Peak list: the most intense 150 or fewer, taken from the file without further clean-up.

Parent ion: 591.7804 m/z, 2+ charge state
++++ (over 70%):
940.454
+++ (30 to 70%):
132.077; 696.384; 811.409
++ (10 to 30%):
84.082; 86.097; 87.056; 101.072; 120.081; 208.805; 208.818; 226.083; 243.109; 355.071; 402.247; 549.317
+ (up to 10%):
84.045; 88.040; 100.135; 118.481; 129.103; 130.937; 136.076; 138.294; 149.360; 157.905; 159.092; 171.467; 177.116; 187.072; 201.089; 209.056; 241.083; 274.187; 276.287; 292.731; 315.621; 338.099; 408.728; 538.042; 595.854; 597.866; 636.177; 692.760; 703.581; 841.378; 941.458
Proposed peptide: NQEDFFQRV (99%)
PTMs: none | Theoretical neutral mass: 1181.5465 Da | Precursor mass error: -0.2 ppm | Cleavages seen: 6 of 8 | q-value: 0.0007 | From protein: GA-binding protein alpha chain (GABPA, Q06546) | Protein positions: 226-234 | Precursor neutral mass: 1181.546 Da | Stretches of unproven order: N1-Q2, R8-V9
What each peak is: 84.045 imm(E-H2O), 87.056 a1+, 88.040 imm(D), 101.072 imm(Q), 120.081 imm(F), 226.083 b2-NH3+, 243.109 b2+, 274.187 y2+, 402.247 y3+, 549.317 y4+, 696.384 y5+, 811.409 y6+, 940.454 y7+, 941.458 y7+ M+1

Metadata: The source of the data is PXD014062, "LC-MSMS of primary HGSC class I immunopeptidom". Taxonomy: Homo sapiens. The sample: material: ovarian tumor tissue; clinical group: high-grade serous ovarian carcinoma; extract: MHC class I immunoprecipitated peptides (W6/32). The experiment did not involve protease digestion of the sample. The measurements were made on Q Exactive HF.